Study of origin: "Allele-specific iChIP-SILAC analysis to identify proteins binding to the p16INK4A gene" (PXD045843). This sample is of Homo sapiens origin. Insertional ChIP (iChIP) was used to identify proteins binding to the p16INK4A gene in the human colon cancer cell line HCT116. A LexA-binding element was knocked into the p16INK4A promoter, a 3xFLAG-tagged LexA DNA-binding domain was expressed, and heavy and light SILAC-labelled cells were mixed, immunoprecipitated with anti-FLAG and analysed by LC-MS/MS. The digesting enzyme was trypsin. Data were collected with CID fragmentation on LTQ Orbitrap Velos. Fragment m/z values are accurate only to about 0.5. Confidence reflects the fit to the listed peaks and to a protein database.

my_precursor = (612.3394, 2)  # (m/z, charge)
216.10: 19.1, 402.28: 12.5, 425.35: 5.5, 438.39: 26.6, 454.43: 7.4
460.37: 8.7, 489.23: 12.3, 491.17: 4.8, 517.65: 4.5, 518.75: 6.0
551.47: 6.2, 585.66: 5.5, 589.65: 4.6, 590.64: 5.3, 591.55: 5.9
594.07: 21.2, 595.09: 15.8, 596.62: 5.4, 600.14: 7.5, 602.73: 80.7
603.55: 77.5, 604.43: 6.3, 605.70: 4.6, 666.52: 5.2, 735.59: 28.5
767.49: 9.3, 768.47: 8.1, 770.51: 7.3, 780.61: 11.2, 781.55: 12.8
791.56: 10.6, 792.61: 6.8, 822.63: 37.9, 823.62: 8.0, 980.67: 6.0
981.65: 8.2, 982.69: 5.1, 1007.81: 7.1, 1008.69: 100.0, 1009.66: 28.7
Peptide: SQWSPALTISK[Label:13C(6)] (prob. 60%) or another sequence or form (prob. 40%)
Peak labels:
b2 216.10
b3 402.28
y4 454.43
b4 489.23
y7 735.59
b7 770.51
y8 822.63
y8+i 823.62
y9 1008.69
y9+i 1009.66